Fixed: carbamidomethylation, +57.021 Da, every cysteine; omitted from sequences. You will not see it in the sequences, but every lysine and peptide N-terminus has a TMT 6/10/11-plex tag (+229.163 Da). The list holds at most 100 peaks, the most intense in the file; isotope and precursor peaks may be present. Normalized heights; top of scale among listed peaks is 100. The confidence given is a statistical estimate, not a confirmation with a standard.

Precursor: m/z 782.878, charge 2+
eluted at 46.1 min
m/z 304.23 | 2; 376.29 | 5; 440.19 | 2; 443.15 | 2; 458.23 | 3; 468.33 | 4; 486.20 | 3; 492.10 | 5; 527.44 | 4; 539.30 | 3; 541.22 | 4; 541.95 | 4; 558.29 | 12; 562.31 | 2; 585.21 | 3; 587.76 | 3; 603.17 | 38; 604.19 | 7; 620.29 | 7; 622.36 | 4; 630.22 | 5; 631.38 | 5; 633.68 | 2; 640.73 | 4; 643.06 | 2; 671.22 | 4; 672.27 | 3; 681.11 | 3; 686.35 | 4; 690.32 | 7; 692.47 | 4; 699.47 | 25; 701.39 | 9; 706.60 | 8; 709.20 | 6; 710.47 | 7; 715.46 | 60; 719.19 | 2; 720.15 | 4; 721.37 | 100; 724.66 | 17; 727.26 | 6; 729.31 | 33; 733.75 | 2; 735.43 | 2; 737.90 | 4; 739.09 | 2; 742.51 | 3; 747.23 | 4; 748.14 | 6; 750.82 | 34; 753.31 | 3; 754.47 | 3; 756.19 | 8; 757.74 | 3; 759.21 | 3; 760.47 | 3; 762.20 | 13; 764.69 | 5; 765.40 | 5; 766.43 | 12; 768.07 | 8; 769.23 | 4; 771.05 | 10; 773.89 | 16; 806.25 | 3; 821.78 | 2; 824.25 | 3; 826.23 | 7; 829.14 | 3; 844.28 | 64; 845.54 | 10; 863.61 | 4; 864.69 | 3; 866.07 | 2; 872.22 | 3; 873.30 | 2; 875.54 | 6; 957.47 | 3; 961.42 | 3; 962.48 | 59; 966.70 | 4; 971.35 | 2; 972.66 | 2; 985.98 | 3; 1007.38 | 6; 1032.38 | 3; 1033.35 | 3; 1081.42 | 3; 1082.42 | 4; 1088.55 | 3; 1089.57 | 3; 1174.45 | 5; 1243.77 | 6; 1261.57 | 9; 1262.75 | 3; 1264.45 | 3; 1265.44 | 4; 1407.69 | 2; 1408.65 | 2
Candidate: AEQYPGSPDSWV, probability 99%
Modifications: only the fixed ones | Formula: C68[13C]4H102N15[15N]O23 | Monoisotopic mass: 1563.7408 Da | Intensity explained: 46% | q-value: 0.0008 | From protein: Plakophilin-4 (PKP4, Q99569) | Taxon: Homo sapiens | Measured neutral mass: 1563.741 Da
Assignments: 304.23 y(2), 603.17 y(5), 690.32 y(6), 747.23 y(7), 844.28 y(8), 1007.38 y(9), 1264.45 y(11), 558.29 b(3), 721.37 b(4), 875.54 b(6), 962.48 b(7), 1174.45 b(9), 1261.57 b(10), 585.21 y(5)-18, 729.31 y(7)-18, 541.22 b(3)-17, 773.89 precursor-18^2+, 604.19 y(5) iso1, 1262.75 b(10) iso1

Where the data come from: The specimen is from Homo sapiens. Conditions of this sample: material: cells (streptavidin-enriched proximity-labeled proteins); genotype: doxycycline-inducible AT1R-APEX overexpression; extract: biotin-streptavidin enrichment; method: TMT multiplexed labeling, Orbitrap. The digesting enzyme was trypsin. Fragmentation technique: CID. The fragment scans are low resolution (about ±0.5 m/z).